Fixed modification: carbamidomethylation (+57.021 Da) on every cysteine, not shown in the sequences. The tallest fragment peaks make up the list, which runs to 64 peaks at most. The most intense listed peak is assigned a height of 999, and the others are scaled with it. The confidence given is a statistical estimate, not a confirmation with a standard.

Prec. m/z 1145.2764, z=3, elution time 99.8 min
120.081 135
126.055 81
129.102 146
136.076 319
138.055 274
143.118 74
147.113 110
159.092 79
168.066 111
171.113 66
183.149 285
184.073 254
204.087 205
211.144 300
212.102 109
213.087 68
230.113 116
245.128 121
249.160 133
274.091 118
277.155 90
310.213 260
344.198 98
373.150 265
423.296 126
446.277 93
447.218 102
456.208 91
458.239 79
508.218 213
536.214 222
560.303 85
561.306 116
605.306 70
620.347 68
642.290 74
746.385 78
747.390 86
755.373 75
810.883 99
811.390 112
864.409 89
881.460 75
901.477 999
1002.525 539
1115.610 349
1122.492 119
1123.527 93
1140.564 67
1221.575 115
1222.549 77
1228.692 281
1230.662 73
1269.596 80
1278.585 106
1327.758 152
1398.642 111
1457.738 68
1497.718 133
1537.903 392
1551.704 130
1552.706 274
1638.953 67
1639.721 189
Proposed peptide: IYPFVNFCVEEVGIQTPIVLLTPGSVDWIK
ID confidence: 99%
Modified residues: only the fixed ones
Chemical formula: C163H249N35O44S
Theoretical neutral mass: 3432.8043 Da
Precursor error: +0.9 ppm
Explained intensity: 66%
Backbone bonds with an ion: 17 of 29
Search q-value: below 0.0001
Protein: B30.2/SPRY domain-containing protein (si:ch211-14a17.10, A0A8P4GA14)
Organism: Dicentrarchus labrax
Observed mass: 3432.807 Da
Fragment assignments:
  147.113 y1
  446.277 y3
  561.306 y4
  901.477 y8
  1002.525 y9
  1115.610 y10
  1228.692 y11
  1327.758 y12
  1537.903 y14
  1638.953 y15
  277.155 b2
  620.347 b5
  881.460 b7
  1140.564 b9
  1269.596 b10
  1398.642 b11
  1497.718 b12
  129.102 y1-H2O
  1123.527 b9-NH3
  249.160 a2
  143.118 internal-GI-CO
  171.113 internal-GI
  183.149 internal-PI-CO
  211.144 internal-PI
  212.102 internal-QT-H2O
  230.113 internal-QT
  245.128 internal-PF
  310.213 internal-PIV
  344.198 internal-PFV
  423.296 internal-PIVL
  456.208 internal-PGSVD
  458.239 internal-PFVN
  536.214 internal-FCVE
  605.306 internal-PFVNF
  642.290 internal-PGSVDW
  120.081 immonium F
  136.076 immonium Y
  159.092 immonium W

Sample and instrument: Sample organism: Dicentrarchus labrax. The sample: material: blood serum. Protease used: trypsin. Mass spectrometer used: Orbitrap Exploris 480.